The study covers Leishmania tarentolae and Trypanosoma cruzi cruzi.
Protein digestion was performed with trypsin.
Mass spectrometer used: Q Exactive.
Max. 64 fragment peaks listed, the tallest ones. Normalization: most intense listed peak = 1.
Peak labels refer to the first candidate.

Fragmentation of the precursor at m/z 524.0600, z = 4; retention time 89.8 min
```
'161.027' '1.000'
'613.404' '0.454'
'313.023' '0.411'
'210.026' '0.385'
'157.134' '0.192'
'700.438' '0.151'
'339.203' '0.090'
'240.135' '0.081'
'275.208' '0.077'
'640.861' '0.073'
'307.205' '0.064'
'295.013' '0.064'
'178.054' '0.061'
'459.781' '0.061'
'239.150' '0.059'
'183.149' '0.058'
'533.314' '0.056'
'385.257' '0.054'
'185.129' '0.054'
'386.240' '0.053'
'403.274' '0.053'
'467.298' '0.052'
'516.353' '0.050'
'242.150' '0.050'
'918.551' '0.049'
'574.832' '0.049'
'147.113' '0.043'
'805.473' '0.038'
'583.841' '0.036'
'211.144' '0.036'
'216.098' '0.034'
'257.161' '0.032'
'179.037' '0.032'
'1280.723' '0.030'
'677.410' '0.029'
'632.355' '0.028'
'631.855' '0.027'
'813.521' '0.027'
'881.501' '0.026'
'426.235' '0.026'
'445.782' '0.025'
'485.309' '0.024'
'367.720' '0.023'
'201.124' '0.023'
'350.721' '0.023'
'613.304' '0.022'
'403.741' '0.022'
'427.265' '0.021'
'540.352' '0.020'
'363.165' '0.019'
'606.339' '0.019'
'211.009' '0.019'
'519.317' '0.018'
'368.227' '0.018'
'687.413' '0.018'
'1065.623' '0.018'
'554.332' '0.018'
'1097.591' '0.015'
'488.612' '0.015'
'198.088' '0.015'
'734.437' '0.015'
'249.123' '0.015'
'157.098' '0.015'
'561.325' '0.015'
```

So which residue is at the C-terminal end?
K (lysine).

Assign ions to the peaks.
147.113  y1
275.208  y2
516.353  y4
613.404  y5
307.205  y5²⁺
700.438  y6
350.721  y6²⁺
813.521  y7
185.129  b2
427.265  b4
540.352  b5
677.410  b6
734.437  b7
367.720  b7²⁺
805.473  b8
918.551  b9
459.781  b9²⁺
1065.623  b10
533.314  b10²⁺
583.841  b11²⁺
1280.723  b12
640.861  b12²⁺
385.257  y3-H2O
386.240  y3-NH3
574.832  b11-H2O²⁺
631.855  b12-H2O²⁺
632.355  b12-NH3²⁺
157.134  a2
183.149  internal PI-CO
198.088  internal TN-H2O
201.124  internal LS
211.144  internal PI
216.098  internal TN
242.150  internal IQ
249.123  internal FT
257.161  internal QK
339.203  internal PIQ
363.165  internal FTN
426.235  internal SPIQ
467.298  internal PIQK

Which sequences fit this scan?
ALKNIHGAIFTNLSPIQKK (prob. 0.99)

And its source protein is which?
Uncharacterized protein (LtaPh_2005600, A0A640KEI6, Leishmania tarentolae), residues 95 to 113.

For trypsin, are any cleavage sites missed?
Yes; the enzyme missed 2, after K3 and K18.

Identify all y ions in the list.
y1, y2, y4, y5, y6 and y7.

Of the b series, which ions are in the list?
b2, b4, b5, b6, b7, b8, b9, b10, b11 and b12.